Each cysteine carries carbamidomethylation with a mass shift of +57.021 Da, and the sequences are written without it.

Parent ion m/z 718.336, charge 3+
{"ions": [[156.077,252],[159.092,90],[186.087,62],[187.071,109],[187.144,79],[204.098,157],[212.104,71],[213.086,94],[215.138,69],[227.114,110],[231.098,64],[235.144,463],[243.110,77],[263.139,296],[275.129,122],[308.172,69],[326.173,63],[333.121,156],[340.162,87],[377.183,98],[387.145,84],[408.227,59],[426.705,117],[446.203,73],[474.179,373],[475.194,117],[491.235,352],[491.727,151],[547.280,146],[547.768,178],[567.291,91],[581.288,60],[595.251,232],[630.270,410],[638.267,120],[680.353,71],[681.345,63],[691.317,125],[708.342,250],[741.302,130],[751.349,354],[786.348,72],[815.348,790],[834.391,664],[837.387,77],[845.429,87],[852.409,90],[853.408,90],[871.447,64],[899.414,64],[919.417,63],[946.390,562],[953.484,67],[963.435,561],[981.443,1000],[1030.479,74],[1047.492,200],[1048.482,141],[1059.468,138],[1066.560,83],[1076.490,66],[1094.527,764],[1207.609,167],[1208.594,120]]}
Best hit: HHAEYLTELLMGQGVSCAH 0.99
Molecular formula: C92H141N27O29S2; Explained intensity: 62%; Bonds covered: 13 of 18; From protein: ATP-dependent RNA helicase DDX54 (Ddx54, Q8K4L0); Organism: Mus musculus; Observed mass: 2151.986 Da
Identified fragments: 156.08 [y1] | 186.09 [internal GQ] | 187.14 [internal LT-CO] | 213.09 [internal TE-H2O] | 215.14 [internal LT] | 227.11 [y2] | 231.10 [internal TE] | 243.11 [internal GQG] | 275.13 [b2] | 387.15 [y3] | 426.71 [b7++] | 474.18 [y4] | 547.77 [b9++] | 630.27 [y6] | 638.27 [b5] | 741.30 [y7-NH3] | 751.35 [b6] | 815.35 [y8] | 834.39 [b7-H2O] | 852.41 [b7] | 853.41 [b7 iso1] | 946.39 [y9] | 963.44 [b8-H2O] | 981.44 [b8] | 1059.47 [y10] | 1094.53 [b9] | 1207.61 [b10]

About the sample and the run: Organism: Mus musculus. Recorded for this sample: strain: EGFP-SSC cell line; material: spermatogonial stem cell lysate; treatment: H3K9me2 peptide bait; time: 48 h differentiation co-culture; extract: biotin-streptavidin peptide pull-down, on-bead digest. Digested with trypsin. Acquisition was done on Orbitrap Fusion Lumos. Processing: isotope clusters collapsed and converted to charge 1; other peaks left as measured.